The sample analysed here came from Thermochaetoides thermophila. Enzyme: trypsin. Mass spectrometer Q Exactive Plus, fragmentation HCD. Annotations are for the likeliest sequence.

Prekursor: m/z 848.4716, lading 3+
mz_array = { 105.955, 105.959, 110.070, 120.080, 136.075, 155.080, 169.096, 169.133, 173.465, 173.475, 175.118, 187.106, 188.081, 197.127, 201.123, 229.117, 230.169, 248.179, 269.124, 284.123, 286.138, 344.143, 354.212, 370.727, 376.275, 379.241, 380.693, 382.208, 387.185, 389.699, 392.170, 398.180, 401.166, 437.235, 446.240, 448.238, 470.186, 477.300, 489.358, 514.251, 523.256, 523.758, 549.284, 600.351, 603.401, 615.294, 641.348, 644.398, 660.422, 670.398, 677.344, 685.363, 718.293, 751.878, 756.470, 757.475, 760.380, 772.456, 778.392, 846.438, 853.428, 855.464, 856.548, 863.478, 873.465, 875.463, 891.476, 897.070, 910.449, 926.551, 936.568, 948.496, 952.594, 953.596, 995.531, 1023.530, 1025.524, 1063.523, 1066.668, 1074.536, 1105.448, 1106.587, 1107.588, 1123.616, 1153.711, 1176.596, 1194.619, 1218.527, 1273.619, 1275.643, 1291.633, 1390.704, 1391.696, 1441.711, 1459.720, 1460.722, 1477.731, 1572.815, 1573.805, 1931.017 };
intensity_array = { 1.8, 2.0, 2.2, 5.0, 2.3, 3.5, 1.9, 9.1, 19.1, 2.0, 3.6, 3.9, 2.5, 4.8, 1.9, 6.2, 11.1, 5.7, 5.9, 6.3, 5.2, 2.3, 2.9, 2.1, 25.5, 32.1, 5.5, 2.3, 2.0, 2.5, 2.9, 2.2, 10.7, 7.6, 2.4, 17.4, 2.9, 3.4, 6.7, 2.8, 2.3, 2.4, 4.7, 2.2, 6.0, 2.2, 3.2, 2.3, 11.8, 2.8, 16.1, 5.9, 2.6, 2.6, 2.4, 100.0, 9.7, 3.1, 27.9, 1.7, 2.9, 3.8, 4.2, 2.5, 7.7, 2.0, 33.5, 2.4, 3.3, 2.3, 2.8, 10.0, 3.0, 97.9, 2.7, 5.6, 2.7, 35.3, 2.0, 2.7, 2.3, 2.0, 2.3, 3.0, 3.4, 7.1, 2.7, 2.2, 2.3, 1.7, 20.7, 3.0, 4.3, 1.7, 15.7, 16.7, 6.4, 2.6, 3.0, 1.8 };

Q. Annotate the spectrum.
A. {"155.080": "PG internal", "169.096": "VS-H2O internal", "169.133": "PV-CO internal", "187.106": "VS internal", "197.127": "PV internal", "201.123": "SI internal", "229.117": "DL internal", "230.169": "intact tag", "269.124": "PGN internal", "286.138": "IGD internal", "344.143": "DLD internal", "370.727": "y5-NH3++", "376.275": "y1", "379.241": "y5++", "382.208": "PGNI internal", "387.185": "TIGD internal", "401.166": "GDLD internal", "448.238": "b1", "477.300": "y7++", "489.358": "y2", "549.284": "b2", "603.401": "y3", "660.422": "y4", "677.344": "b3", "757.475": "y5", "760.380": "b4-H2O", "778.392": "b4", "856.548": "y6", "863.478": "a5", "873.465": "b5-H2O", "891.476": "b5", "936.568": "y7-NH3", "948.496": "b6", "953.596": "y7", "1063.523": "b7", "1153.711": "y9", "1176.596": "b8", "1273.619": "b9-H2O", "1291.633": "b9", "1390.704": "b10", "1391.696": "b10 isotope", "1459.720": "b11-H2O", "1460.722": "b11-H2O isotope", "1477.731": "b11", "1572.815": "b12-H2O"}

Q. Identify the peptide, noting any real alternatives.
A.
1. (tmt)-W(diox)TQTIGDLDVSIPVPGNIK(tmt) - 90%

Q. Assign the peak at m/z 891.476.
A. m/z 891.476 is identified as b5, representing the first 5 residues (WTQTI), charge 1+.

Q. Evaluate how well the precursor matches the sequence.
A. With a calculated m/z of 848.4756, the error comes to -4.7 ppm.

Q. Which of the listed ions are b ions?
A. b1, b2, b3, b4, b5, b6, b7, b8, b9, b10 and b11.